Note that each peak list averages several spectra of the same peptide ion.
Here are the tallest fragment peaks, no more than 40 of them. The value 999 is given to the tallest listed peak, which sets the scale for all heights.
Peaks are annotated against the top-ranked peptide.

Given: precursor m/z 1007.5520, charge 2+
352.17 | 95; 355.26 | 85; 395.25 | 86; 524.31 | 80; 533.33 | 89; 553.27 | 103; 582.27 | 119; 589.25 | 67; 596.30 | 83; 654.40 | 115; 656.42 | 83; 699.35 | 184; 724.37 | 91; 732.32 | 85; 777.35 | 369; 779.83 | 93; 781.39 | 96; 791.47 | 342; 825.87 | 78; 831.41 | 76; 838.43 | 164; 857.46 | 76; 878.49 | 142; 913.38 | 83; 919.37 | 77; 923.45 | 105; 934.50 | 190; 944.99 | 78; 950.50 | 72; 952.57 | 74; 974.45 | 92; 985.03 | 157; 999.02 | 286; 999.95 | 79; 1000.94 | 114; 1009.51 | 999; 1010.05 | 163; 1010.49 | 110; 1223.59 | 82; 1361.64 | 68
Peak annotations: [(724.37, "y6"), (950.50, "y8 +LL"), (1223.59, "y11 +SGE"), (355.26, "b3 +KII"), (654.40, "b6 +DAI"), (791.47, "b7 +H"), (878.49, "b8 +S"), (934.50, "b17++"), (524.31, "b5-NH3"), (999.02, "precursor-NH3++")]
Hits:
- KIIDAIHSGELLTANYQK (90%)
Intensity explained: 26%; Taxon: Zea mays; Residues the ladder does not order: K1-I3, D4-I6, G9-E10, T13-Q17

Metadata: The sample was sourced from Zea mays. Which fragmentation method? CID.